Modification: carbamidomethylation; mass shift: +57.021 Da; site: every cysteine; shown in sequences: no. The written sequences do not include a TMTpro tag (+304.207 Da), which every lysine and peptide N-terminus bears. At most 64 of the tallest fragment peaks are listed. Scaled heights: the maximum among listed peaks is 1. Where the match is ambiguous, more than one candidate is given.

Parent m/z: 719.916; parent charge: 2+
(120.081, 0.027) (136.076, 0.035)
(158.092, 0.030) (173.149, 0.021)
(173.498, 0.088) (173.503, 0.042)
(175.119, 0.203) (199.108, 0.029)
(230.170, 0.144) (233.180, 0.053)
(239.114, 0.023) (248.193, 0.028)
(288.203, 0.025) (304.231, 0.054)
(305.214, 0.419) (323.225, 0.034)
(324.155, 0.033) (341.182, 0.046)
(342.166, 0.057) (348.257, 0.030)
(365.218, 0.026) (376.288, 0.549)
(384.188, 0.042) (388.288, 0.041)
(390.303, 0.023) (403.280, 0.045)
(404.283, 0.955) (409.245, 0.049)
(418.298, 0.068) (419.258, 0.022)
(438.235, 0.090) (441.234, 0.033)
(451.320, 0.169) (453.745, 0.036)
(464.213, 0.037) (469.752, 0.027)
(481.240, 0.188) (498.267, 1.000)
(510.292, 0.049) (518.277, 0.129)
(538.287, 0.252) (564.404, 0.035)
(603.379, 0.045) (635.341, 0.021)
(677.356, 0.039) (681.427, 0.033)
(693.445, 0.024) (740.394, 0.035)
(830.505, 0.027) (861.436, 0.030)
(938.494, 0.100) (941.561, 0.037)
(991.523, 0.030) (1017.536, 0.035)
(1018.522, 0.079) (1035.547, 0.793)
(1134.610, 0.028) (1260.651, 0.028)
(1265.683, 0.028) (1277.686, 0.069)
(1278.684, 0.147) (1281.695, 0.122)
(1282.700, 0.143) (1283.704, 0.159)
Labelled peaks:
175.12 → y1 +R
498.27 → y4 +PPE
740.39 → y6 +LE
938.49 → y8 +PT
469.75 → y8++
1035.55 → y9 +P
518.28 → y9++
404.28 → b1 +V
941.56 → b6
158.09 → y1-NH3
384.19 → y3-NH3
481.24 → y4-NH3
1017.54 → y9-H2O
1018.52 → y9-NH3
681.43 → b4-H2O
376.29 → a1
199.11 → internal PT
324.16 → internal EPP
409.25 → internal PPTL
441.23 → internal PTLE
538.29 → internal PPTLE
635.34 → internal PPTLEP
305.21 → whole tag
Match: VPPTLEPPER - 0.98
Modifications: only the fixed ones | Formula: C59[13C]7H108N14[15N]2O19 | Calculated monoisotopic mass: 1437.8152 Da | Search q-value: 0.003

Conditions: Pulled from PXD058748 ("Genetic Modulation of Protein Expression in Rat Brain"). In terms of species, the sample is from Rattus norvegicus. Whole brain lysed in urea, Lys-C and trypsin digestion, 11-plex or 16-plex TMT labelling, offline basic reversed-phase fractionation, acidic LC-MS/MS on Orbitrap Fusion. The enzyme used for digestion was trypsin. Measured on Orbitrap Fusion (HCD).